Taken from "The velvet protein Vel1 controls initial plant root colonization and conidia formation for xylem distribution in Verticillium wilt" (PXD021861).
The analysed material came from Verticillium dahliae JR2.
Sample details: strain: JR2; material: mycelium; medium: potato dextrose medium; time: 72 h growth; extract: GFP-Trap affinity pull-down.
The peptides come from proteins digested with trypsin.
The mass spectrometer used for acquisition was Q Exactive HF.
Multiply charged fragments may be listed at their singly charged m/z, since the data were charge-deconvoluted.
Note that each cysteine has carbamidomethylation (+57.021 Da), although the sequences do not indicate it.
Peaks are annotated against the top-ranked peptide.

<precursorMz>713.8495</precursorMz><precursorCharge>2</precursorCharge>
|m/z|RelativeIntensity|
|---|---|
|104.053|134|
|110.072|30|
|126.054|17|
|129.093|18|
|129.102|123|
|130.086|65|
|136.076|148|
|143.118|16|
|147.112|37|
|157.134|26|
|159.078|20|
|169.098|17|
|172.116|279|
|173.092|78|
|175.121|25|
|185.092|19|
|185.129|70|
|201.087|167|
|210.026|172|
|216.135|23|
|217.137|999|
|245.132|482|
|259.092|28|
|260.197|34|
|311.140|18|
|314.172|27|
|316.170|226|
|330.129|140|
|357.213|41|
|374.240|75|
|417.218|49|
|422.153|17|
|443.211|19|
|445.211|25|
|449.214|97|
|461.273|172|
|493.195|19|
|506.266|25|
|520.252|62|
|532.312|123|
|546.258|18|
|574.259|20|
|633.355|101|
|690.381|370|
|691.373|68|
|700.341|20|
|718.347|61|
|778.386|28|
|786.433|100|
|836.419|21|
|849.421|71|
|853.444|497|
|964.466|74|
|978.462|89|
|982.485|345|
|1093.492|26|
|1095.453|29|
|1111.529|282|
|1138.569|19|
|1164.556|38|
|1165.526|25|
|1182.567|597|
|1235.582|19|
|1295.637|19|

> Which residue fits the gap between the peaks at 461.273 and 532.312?
The peaks are 71.039 apart, matching alanine (A) with residue mass 71.037.

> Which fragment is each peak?
y1 147.11
y2 260.20
y3 374.24
y4 461.27
y5 532.31
y6 633.36
y7 690.38
y8 853.44
y9 982.49
y10 1111.53
y11 1182.57
y12 1295.64
b2 245.13
b3 316.17
b4 445.21
b5 574.26
y1-H2O 129.10
y1-NH3 130.09
y3-NH3 357.21
y8-NH3 836.42
y9-H2O 964.47
y11-H2O 1164.56
y11-NH3 1165.53
a2 217.14
a4 417.22
a5 546.26
internal LA-CO 157.13
internal GT 159.08
internal TA 173.09
internal LA 185.13
internal AE 201.09
internal EE 259.09
internal LAE 314.17
internal AEE 330.13
internal LAEE 443.21
internal AEEY 493.20
imm(M) 104.05
imm(Y) 136.08

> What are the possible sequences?
MLAEEYGTASNIK
Estimated confidence: secure, 99%

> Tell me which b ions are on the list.
b2, b3, b4 and b5.